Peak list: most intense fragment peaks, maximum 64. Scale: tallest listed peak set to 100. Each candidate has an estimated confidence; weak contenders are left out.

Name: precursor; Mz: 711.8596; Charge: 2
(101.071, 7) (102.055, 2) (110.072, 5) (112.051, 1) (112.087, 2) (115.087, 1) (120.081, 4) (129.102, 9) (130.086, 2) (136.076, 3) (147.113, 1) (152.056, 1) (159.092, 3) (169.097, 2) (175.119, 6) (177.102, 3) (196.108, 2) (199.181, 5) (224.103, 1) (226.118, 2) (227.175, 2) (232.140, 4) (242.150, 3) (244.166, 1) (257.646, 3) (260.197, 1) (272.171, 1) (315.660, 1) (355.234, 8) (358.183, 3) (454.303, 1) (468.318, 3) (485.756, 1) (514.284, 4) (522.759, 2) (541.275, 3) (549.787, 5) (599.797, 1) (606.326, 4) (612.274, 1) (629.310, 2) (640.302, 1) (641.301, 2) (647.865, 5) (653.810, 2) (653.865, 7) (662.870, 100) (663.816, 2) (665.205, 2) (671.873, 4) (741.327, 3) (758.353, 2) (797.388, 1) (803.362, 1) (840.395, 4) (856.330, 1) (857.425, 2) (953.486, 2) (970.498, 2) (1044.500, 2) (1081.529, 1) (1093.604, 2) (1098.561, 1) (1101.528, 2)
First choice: LLQLVEDRGS[Phospho]GR
Certainty: 99%
Formula: C56H100N19O22P | Backbone bonds with an ion: 6 of 11 | Protein: Probable ATP-dependent RNA helicase DDX5 (DDX5, P17844) | Protein positions: 471-482 | Taxon: Homo sapiens | Residues the ladder does not order: E6-S10
Fragment matches:
y(1) 175.119
y(2) 232.140
y(7) 856.330
b(2) 227.175
b(3) 355.234
b(4) 468.318
y(4)-H3PO4 358.183
y(5)-H3PO4 514.284
y(6)-H3PO4 629.310
y(7)-H3PO4 758.353
y(8)-H3PO4 857.425
y(9)-H3PO4 970.498
y(9)-H3PO4^2+ 485.756
y(10)-H3PO4 1098.561
y(10)-H3PO4^2+ 549.787
y(11)-H3PO4^2+ 606.326
b(10)-H3PO4 1093.604
a(2) 199.181
prec-H3PO4^2+ 662.870
internal-LQ 242.150
internal-LQLV 454.303
Imm-Q 101.071
Imm-E 102.055
Imm-R-NH3 112.087

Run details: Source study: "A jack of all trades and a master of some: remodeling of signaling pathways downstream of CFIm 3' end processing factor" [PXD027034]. The sample originates from Homo sapiens. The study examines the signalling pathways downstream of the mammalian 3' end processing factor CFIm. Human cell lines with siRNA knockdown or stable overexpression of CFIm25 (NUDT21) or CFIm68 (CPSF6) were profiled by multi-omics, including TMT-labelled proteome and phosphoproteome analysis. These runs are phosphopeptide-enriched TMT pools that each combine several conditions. Sample conditions: material: cultured cells (cell line). Acquisition was done on Q Exactive HF.